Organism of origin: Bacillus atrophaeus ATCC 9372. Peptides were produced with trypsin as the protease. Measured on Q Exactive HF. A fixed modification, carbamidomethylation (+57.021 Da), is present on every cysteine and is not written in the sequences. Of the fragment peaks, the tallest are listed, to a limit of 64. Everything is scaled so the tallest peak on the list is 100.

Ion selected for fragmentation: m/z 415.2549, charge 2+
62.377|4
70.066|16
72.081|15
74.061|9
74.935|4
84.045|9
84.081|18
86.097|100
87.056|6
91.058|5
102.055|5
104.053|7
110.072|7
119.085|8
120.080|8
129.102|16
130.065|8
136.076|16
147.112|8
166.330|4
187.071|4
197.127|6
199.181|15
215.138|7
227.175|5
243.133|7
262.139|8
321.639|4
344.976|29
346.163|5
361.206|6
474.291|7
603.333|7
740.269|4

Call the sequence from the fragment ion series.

Neutral mass 828.495 Da (precursor m/z 415.2549, 2+).

In the y series, reading runs from the C-terminus and begins at water plus a proton (19.018):
y1 147.112: +128.094 = K
y2 262.139: +115.027 = D
y3 361.206: +99.067 = V
y4 474.291: +113.085 = L/I
y5 603.333: +129.042 = E
How far from the last y ion to MH+? 226.17 = a gap consistent with L/I + L/I

Sequence with mass gaps: [226.17]ELVDK. Any L could be I.

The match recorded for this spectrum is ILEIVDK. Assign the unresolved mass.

IL accounts for the 226.17 gap (calc. 226.168).
Its calculated mass is 828.496 Da, and the precursor gives 828.495.

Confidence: 0.99
Fragment assignments: immonium V at 72.081, immonium E-H2O at 84.045, immonium K-NH3 at 84.081, immonium L/I at 86.097, immonium E at 102.055, y1-H2O at 129.102, y1 at 147.112, a2 at 199.181, int(LE-CO) at 215.138, b2 at 227.175, int(LE) at 243.133, y2 at 262.139, y3 at 361.206, y4 at 474.291, y5 at 603.333